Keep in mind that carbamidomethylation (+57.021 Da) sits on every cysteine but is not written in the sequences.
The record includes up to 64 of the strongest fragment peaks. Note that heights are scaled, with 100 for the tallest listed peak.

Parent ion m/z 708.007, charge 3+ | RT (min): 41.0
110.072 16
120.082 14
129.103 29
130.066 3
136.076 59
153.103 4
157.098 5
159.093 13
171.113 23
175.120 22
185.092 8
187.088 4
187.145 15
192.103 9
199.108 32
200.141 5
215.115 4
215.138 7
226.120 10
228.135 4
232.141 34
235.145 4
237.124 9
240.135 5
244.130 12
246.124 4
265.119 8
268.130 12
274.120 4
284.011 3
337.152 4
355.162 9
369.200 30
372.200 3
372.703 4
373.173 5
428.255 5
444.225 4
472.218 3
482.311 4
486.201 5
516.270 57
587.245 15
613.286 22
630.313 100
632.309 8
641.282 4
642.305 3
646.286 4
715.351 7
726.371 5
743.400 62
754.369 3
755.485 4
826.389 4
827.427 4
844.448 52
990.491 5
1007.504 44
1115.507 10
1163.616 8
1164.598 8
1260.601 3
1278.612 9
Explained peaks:
y1	175.120
y2	232.141
y3	369.200
y4	516.270
y5	630.313
y6	743.400
y6^2+	372.200
y7	844.448
y8	1007.504
y10	1163.616
y11	1278.612
b2	199.108
b4	472.218
b5	587.245
b6	715.351
b10	1115.507
y2-17	215.115
y5-17	613.286
y6-17	726.371
y7-17	827.427
y8-17	990.491
y11-18	1260.601
b3-18	268.130
b7-18	826.389
a2	171.113
a4	444.225
GV-28 internal	129.103
GV internal	157.098
PS internal	185.092
TL-28 internal	187.145
LN-28 internal	200.141
TL internal	215.138
LN internal	228.135
YT-28 internal	237.124
DK internal	244.130
SW-28 internal	246.124
YT internal	265.119
SW internal	274.120
DKE-18 internal	355.162
DKE internal	373.173
PSWD internal	486.201
Imm-H	110.072
Imm-F	120.082
Imm-Y	136.076
Imm-W	159.093
First choice: TPSWDKEN(deam)GVYTLNFHGR
Confidence in the match: 0.99
Modified residues: deamidation on N8; Monoisotopic mass: 2120.9916 Da; Explained intensity: 90%; Backbone bonds with an ion: 14 of 17; Protein: Tubby-related protein 2 (TULP2, O00295); Organism: Homo sapiens; Order not shown by the fragments: T1-P2, S3-W4, G9-V10

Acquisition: In terms of species, the sample is from Homo sapiens. Digestion of the proteins employed trypsin. Fragmentation technique: HCD.